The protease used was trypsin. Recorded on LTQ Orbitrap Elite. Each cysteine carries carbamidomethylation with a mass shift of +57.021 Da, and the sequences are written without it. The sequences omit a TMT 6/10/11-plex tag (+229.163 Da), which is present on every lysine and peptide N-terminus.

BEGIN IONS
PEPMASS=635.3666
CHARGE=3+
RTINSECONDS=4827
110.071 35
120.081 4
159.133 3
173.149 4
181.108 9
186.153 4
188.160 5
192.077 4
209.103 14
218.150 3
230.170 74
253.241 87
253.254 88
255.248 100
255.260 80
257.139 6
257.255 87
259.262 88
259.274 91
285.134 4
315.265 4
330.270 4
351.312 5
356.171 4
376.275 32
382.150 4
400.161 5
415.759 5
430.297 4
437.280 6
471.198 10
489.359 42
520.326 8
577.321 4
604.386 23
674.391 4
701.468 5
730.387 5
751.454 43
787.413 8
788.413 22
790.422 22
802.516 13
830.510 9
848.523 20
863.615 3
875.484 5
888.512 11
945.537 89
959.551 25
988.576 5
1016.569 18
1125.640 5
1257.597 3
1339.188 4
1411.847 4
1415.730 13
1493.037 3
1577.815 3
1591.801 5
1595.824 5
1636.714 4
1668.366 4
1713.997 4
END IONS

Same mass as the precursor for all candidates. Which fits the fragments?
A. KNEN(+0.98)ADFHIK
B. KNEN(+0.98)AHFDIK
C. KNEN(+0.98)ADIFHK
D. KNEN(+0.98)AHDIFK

Choose B, KNEN(+0.98)AHFDIK.

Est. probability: 0.99
Fragment assignments: 110.071 is immonium H; 120.081 is immonium F; 230.170 is whole tag; 356.171 is internal-AHF; 376.275 is y1; 400.161 is internal-HFD; 415.759 is b3++; 471.198 is internal-N(+0.98)AHF; 489.359 is y2; 577.321 is b6++; 604.386 is y3; 701.468 is b2; 751.454 is y4; 802.516 is a3; 830.510 is b3; 888.512 is y5; 945.537 is b4; 959.551 is y6; 988.576 is a5; 1016.569 is b5; 1415.730 is b8